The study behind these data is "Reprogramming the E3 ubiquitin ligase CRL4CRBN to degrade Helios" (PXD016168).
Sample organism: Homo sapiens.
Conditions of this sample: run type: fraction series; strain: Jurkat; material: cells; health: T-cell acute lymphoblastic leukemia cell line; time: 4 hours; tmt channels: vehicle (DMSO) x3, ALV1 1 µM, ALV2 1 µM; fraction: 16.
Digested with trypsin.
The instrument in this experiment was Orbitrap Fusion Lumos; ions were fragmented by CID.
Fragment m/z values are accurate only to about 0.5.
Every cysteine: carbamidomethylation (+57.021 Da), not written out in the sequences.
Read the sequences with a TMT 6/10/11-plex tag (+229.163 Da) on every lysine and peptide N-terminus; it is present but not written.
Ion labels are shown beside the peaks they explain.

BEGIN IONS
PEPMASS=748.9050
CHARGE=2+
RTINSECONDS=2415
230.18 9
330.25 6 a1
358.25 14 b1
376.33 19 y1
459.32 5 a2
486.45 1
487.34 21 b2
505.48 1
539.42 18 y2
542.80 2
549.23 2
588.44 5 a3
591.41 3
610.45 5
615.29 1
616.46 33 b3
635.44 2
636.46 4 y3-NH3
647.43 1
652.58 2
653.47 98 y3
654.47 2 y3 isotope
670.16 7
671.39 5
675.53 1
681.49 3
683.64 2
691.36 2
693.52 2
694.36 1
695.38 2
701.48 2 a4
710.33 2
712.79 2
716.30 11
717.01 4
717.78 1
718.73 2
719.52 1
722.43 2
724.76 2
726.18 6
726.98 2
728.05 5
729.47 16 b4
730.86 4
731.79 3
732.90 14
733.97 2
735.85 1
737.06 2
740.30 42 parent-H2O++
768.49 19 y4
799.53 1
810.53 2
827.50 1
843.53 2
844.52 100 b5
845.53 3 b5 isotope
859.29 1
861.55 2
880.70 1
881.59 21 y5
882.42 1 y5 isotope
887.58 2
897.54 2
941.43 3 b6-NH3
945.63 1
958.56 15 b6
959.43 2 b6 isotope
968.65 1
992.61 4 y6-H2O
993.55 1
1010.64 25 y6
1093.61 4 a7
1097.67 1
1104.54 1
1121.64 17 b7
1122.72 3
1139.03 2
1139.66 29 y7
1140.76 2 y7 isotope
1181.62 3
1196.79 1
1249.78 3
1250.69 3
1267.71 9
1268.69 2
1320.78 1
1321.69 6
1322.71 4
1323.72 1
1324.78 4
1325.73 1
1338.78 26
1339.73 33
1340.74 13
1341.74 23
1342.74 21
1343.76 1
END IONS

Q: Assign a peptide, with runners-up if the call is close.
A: QEEIDNYK (prob. 99%)

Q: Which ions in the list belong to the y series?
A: y1, y2, y3, y4, y5, y6 and y7.

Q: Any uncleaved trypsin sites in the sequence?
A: Count: 0.

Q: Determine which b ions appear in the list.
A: b1, b2, b3, b4, b5, b6 and b7.

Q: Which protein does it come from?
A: ELKS/Rab6-interacting/CAST family member 1 (ERC1, Q8IUD2), residues 644 to 651.